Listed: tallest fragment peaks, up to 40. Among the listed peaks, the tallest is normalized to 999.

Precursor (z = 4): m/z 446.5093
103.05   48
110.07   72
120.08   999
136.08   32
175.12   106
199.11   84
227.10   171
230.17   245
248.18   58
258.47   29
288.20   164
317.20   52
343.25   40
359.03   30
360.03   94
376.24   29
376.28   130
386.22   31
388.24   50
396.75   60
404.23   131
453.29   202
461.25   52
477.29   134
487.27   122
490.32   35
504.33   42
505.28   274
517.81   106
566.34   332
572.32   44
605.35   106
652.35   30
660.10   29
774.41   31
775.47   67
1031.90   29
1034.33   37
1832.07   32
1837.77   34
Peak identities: Imm-F = 120.08; Imm-Y = 136.08; internal PE-CO = 199.11; internal PE = 227.10; tag ion = 230.17; b1 = 317.20; a2 = 376.24; y1 = 376.28; b2-H2O = 386.22; y4-NH3++ = 388.24; y4++ = 396.75; b2 = 404.23; y5++ = 453.29; a3 = 477.29; b3-H2O = 487.27; b3 = 505.28; y6++ = 517.81; y7++ = 566.34; b4 = 652.35; y4-NH3 = 775.47
Top hit: [TMT6plex]-SSTFPELPYRK[TMT6plex]
Probability: 0.99
Other contenders: none found
PTMs: a TMT 6/10/11-plex tag on the N-terminus and a TMT 6/10/11-plex tag on K11
Matched intensity: 75%
Backbone bonds with an ion: 8 of 10
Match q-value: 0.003
From protein: Phenylalanine--tRNA ligase beta subunit (Farsb, Q9WUA2)
Species: Mus musculus
Neutral mass: 1782.008 Da
Residues whose order the peaks leave open: P8-R10

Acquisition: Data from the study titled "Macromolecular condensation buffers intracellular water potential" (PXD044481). Species: Mus musculus. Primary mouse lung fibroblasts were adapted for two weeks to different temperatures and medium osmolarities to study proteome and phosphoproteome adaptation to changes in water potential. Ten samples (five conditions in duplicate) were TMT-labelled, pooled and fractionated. Experimental condition: material: primary lung fibroblasts; tmt channels: control, hypoosmotic, hyperosmotic, low temperature, high temperature (duplicates) mixed in one run. Enzyme used for proteolysis: trypsin. Peptides were fragmented with HCD and the spectra were recorded on Q Exactive.